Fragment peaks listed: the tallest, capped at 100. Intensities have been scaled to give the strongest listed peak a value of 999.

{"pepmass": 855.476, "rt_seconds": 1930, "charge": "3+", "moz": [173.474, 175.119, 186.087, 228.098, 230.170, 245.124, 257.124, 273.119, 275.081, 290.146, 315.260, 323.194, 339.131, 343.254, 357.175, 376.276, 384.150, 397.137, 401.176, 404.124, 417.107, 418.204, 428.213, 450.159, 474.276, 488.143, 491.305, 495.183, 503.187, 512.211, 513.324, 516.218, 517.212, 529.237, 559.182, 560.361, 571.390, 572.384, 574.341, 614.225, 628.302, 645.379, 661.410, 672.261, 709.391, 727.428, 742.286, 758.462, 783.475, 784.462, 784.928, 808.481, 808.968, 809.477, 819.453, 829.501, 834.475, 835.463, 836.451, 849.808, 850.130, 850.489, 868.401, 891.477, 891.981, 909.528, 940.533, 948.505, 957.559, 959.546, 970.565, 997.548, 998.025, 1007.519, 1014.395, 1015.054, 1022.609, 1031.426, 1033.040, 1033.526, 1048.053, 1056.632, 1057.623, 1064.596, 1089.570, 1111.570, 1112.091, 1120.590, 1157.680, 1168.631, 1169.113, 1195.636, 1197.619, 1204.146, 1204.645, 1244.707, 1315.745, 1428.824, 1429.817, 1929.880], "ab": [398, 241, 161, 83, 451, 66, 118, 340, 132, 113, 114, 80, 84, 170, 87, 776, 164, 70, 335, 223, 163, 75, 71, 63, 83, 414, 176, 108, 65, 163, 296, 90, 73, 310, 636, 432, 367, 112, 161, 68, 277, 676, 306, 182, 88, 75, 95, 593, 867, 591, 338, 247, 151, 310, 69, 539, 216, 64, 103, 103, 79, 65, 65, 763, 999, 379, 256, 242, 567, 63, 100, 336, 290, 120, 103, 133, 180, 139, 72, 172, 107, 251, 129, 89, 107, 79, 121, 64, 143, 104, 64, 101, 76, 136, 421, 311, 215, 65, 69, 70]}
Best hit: (+229.16)-IQGAYADK(+229.16)FDVDPDAILVR (40%)
Observed mass: 2563.406 Da
Fragment annotation: 175.119 is y1; 230.170 is whole tag; 315.260 is a1; 343.254 is b1; 571.390 is y5; 783.475 is y7; 808.968 is y12++; 849.808 is p-NH3+++; 891.477 is b12++; 891.981 is b12++ isotope; 948.505 is b7; 997.548 is y9; 1033.040 is b15++; 1089.570 is b16++; 1111.570 is y18++; 1195.636 is b18++

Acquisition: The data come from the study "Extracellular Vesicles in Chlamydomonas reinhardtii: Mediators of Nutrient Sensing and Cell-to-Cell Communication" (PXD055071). The biological material was derived from Chlamydomonas reinhardtii. Experimental condition: material: extracellular vesicles from culture medium. Digestion was done with trypsin. Measured on Orbitrap Fusion (HCD).